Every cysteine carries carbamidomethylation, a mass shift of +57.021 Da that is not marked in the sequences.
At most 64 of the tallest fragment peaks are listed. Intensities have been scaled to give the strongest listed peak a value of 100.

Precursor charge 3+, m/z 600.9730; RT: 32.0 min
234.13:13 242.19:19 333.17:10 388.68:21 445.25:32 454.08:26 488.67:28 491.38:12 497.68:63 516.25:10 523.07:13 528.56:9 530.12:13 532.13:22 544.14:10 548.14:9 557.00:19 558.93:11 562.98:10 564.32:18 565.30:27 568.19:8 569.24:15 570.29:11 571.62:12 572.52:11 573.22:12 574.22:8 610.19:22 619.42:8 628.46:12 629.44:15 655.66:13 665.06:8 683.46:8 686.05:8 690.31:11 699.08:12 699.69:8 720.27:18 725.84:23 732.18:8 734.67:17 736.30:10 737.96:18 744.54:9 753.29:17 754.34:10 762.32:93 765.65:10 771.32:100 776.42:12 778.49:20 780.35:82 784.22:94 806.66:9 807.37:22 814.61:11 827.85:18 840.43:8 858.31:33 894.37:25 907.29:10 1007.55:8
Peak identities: y2 +SK = 234.13; y3 +V = 333.17; y6 +QSA = 619.42; y7 +T = 720.27; y8 +S = 807.37; y9 +S = 894.37; y10 +L = 1007.55; y15++ = 732.18; y16++ +P = 780.35; b7 = 610.19; b10 +PSL = 907.29; b10++ = 454.08; b11++ +S = 497.68; b14++ +STQ = 655.66; b15++ +S = 699.69; b17++ +AV = 784.22; b18++ +S = 827.85; y16-H2O++ = 771.32; b10-H2O++ = 445.25; b11-H2O++ = 488.67
Hits:
- GPSPSPSPSLSSTQSAVSK 99%
Modified residues: none; Chemical formula: C75H125N21O30; Precursor error: +3.9 ppm; Bonds covered: 13 of 18; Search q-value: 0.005; Protein's organism: Mus musculus; Neutral mass: 1799.897 Da; Termini: one end was not made by the enzyme

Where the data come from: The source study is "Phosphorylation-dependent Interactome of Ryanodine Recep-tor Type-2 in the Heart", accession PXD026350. The sample was prepared from Mus musculus. Protease for the digest: trypsin. Mass spectrometer LTQ Orbitrap Discovery, fragmentation CID. MS2 resolution: low (0.5 m/z tolerance).